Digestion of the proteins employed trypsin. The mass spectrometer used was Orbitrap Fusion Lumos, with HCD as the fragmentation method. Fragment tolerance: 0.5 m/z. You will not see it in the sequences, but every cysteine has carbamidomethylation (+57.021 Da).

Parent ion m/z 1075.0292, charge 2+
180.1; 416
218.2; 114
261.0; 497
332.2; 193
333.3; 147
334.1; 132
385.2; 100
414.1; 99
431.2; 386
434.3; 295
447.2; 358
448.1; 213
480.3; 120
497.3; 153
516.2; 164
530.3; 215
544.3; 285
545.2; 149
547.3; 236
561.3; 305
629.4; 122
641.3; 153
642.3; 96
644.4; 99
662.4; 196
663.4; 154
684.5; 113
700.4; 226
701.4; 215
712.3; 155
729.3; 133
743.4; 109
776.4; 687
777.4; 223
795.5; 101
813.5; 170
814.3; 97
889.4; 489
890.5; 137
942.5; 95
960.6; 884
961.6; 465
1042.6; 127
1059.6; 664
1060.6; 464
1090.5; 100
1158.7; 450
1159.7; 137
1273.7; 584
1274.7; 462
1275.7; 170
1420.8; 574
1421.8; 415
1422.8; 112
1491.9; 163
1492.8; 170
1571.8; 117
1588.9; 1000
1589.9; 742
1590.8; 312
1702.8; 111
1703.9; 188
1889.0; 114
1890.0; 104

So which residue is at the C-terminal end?
Lysine, K.

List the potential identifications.
LM(ox)ADNPAFDVVAINDLTDAK (99%)

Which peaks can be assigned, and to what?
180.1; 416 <?>
218.2; 114 <y2>
261.0; 497 <b2>
332.2; 193 <b3>
333.3; 147 <?>
334.1; 132 <?>
385.2; 100 <?>
414.1; 99 <?>
431.2; 386 <?>
434.3; 295 <y4>
447.2; 358 <b4>
448.1; 213 <?>
480.3; 120 <?>
497.3; 153 <?>
516.2; 164 <?>
530.3; 215 <y5-NH3 or y10²⁺>
544.3; 285 <b5-NH3>
545.2; 149 <?>
547.3; 236 <y5>
561.3; 305 <b5>
629.4; 122 <?>
641.3; 153 <b6-NH3>
642.3; 96 <?>
644.4; 99 <y6-H2O>
662.4; 196 <y6>
663.4; 154 <?>
684.5; 113 <?>
700.4; 226 <?>
701.4; 215 <?>
712.3; 155 <b7-NH3>
729.3; 133 <b7>
743.4; 109 <?>
776.4; 687 <y7>
777.4; 223 <y7 isotope>
795.5; 101 <?>
813.5; 170 <?>
814.3; 97 <?>
889.4; 489 <y8>
890.5; 137 <y8 isotope>
942.5; 95 <y9-H2O>
960.6; 884 <y9>
961.6; 465 <y9 isotope>
1042.6; 127 <y10-NH3>
1059.6; 664 <y10>
1060.6; 464 <y10 isotope>
1090.5; 100 <b10>
1158.7; 450 <y11>
1159.7; 137 <y11 isotope>
1273.7; 584 <y12>
1274.7; 462 <y12 isotope>
1275.7; 170 <?>
1420.8; 574 <y13>
1421.8; 415 <y13 isotope>
1422.8; 112 <?>
1491.9; 163 <y14>
1492.8; 170 <y14 isotope>
1571.8; 117 <y15-NH3>
1588.9; 1000 <y15>
1589.9; 742 <y15 isotope>
1590.8; 312 <?>
1702.8; 111 <y16>
1703.9; 188 <?>
1889.0; 114 <y18>
1890.0; 104 <y18 isotope>

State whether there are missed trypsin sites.
The peptide contains none.

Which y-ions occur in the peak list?
y2, y4, y5, y6, y7, y8, y9, y10, y11, y12, y13, y14, y15, y16 and y18.